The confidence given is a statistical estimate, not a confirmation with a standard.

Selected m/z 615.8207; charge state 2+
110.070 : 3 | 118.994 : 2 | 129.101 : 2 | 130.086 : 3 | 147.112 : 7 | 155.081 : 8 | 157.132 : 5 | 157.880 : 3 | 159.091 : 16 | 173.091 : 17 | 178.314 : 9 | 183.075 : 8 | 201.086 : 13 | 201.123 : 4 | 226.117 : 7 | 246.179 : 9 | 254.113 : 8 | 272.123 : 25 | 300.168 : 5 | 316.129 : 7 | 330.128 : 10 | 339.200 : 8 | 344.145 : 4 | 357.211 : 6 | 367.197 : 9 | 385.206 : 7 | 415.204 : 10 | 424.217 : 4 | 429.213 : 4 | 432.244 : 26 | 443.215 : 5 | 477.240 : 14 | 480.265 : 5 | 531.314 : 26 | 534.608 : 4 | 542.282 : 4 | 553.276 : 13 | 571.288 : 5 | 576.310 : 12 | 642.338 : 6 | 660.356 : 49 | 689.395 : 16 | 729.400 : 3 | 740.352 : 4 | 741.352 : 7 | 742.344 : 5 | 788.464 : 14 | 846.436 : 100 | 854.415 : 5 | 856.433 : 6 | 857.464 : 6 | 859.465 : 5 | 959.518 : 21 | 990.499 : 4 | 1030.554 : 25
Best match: EAALWEVGEVK (confidence 99%)
PTMs: none
Elemental formula: C56H87N13O18
Theoretical neutral mass: 1229.6292 Da
Mass error: -1.9 ppm
Share of listed intensity explained: 71%
Bond coverage: 8 of 10
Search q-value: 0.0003
Species: Rhodotorula toruloides
Measured neutral mass: 1229.627 Da
Fragment annotation:
- 147.112: y1
- 246.179: y2
- 432.244: y4
- 531.314: y5
- 660.356: y6
- 846.436: y7
- 959.518: y8
- 480.265: y8(2+)
- 1030.554: y9
- 201.086: b2
- 272.123: b3
- 385.206: b4
- 571.288: b5
- 129.101: y1-H2O
- 130.086: y1-NH3
- 357.211: y3-H2O
- 642.338: y6-H2O
- 415.204: y7-NH3(2+)
- 183.075: b2-H2O
- 254.113: b3-H2O
- 367.197: b4-H2O
- 553.276: b5-H2O
- 173.091: a2
- 300.168: LW internal
- 316.129: WE internal
- 429.213: LWE internal
- 159.091: imm. W

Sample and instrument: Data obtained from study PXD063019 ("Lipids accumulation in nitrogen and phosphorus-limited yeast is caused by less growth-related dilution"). Species listed for the study: Yarrowia lipolytica and Rhodotorula toruloides. Proteins were proteolysed with trypsin. MS/MS fragmentation: HCD.